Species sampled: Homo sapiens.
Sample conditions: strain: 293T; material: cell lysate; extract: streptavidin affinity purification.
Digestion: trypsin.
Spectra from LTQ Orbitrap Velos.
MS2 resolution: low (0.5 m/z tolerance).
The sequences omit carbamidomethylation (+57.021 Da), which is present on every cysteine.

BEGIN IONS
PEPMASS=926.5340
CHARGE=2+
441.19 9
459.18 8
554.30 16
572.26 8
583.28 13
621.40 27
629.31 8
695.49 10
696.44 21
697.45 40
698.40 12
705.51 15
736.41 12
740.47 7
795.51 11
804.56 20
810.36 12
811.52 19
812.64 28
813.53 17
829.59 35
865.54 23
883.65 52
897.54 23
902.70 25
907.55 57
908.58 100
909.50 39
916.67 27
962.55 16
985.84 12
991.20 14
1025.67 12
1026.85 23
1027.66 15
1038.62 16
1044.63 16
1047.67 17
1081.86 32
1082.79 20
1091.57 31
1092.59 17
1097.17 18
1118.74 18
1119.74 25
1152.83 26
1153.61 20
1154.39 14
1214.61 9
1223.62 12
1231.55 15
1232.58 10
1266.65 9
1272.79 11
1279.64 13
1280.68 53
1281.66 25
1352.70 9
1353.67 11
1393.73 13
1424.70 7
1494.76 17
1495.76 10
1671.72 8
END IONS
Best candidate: GHYTIGK[+4.0251]EIIDLVLDR[+6.0201] (0.99)
Modifications: a SILAC label on K7 and a heavy SILAC label on R16; Monoisotopic mass: 1851.0499 Da; Precursor error: +1.9 ppm; Bond coverage: 10 of 15
Peaks accounted for: 441.19: b(4)-H2O+; 459.18: b(4)+; 554.30: b(5)-H2O+; 572.26: b(5)+; 621.40: y(5)+; 629.31: b(6)+; 697.45: y(12)++; 736.41: y(6)+; 829.59: y(14)++; 962.55: y(8)+; 1091.57: y(9)+; 1092.59: y(9)+ isotope; 1214.61: b(11)-NH3+; 1223.62: y(10)+; 1231.55: b(11)+; 1232.58: b(11)+ isotope; 1280.68: y(11)+; 1281.66: y(11)+ isotope; 1393.73: y(12)+; 1494.76: y(13)+; 1495.76: y(13)+ isotope; 1671.72: b(15)+